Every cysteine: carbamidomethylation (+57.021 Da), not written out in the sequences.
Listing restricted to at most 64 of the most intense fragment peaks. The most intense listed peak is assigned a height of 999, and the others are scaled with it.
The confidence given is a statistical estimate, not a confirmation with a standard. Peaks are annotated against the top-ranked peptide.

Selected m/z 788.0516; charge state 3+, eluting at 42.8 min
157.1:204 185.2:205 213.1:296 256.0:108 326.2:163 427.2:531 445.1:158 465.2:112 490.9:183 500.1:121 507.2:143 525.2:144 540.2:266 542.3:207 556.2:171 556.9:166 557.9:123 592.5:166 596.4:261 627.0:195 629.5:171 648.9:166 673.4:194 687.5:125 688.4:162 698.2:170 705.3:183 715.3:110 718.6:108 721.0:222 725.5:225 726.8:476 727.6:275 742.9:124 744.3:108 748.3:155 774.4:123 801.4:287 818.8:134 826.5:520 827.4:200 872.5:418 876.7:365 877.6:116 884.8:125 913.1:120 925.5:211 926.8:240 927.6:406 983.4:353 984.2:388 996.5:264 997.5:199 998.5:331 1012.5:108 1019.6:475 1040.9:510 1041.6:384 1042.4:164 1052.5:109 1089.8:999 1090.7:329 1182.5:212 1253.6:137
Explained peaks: 525.2 (y4); 596.4 (y5 +A); 725.5 (y6 +E); 826.5 (y7 +T); 925.5 (y8 +V); 996.5 (y9 +A); 876.7 (y16++); 983.4 (y18++ +LT); 1040.9 (y19++ +D); 1089.8 (y20++ +P); 185.2 (b2 +IA); 1182.5 (b11); 1012.5 (a9); 827.4 (y7 isotope); 997.5 (y9 isotope)
Peptide: IAPDLTDYEAALAAVTEANYTK and a sodium ion in place of a proton (+21.982 Da), position not fixed by the fragments - very likely
Precursor neutral mass: 2361.133 Da

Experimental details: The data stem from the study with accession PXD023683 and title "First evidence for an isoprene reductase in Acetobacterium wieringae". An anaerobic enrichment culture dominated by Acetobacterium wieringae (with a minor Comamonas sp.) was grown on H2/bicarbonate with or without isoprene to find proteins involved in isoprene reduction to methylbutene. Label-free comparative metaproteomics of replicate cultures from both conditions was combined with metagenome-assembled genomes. The sample: organism: enrichment culture (Acetobacterium wieringae and Comamonas sp.); material: cells; medium: H2/bicarbonate minimal medium; treatment: isoprene; time: 10 days. Digestion: trypsin. The instrument was Orbitrap Fusion Lumos, and the fragmentation method was HCD. Expect fragment mass errors of up to 0.5 m/z.